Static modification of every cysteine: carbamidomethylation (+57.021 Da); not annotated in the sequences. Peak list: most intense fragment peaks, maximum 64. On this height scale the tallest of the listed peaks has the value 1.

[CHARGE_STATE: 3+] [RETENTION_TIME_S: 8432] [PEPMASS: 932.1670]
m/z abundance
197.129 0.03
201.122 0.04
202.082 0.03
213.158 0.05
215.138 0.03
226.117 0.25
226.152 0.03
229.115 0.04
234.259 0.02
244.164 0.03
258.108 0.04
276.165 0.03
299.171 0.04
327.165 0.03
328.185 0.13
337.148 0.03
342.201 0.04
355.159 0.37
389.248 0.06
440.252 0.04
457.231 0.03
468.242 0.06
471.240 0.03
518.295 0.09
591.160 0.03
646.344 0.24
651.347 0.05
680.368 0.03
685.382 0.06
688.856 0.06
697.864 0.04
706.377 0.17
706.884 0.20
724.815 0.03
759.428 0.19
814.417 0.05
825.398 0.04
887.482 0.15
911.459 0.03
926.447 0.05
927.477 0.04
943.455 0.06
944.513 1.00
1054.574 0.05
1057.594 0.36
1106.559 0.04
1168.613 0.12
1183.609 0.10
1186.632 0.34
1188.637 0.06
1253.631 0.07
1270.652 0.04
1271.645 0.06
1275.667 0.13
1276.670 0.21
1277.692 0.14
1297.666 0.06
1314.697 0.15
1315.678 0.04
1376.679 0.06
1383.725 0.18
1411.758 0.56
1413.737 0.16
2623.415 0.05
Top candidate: VLDLEENKLESLPQEIGQLQELTR (high)
PTMs: none; Elemental formula: C121H204N32O43; Theoretical neutral mass: 2793.4760 Da; Share of listed intensity explained: 78%; Backbone bonds with an ion: 17 of 23; Protein match: Leucine-rich repeat protein soc-2 homolog (MEDL_48890, A0A8S3U0Z1); Order not fixed by the main ion series: V1-L2, L4-K8, T23-R24
Fragment assignments: y2 276.17; y3 389.25; y4 518.30; y5 646.34; y6 759.43; y7 887.48; y8 944.51; y9 1057.59; y10 1186.63; y11 1314.70; y12 1411.76; y12(2+) 706.38; b2 213.16; b3 328.19; b8(2+) 471.24; b9 1054.57; b10 1183.61; b11 1270.65; b12 1383.73; y8-NH3 927.48; y10-H2O 1168.61; y11-NH3 1297.67; y12-NH3(2+) 697.86; b11-NH3 1253.63; LT-H2O internal 197.13; SL internal 201.12; LT internal 215.14; PQ internal 226.12; LD internal 229.12; QE internal 258.11; IGQ internal 299.17; PQE-H2O internal 337.15; LDL internal 342.20; PQE internal 355.16; LPQE internal 468.24; y12(2+) M+1 706.88; b11 M+1 1271.65

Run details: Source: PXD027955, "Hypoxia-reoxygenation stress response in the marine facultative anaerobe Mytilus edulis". Source organism: Mytilus edulis. Cleavage enzyme: trypsin. What were the spectra measured on? Q Exactive.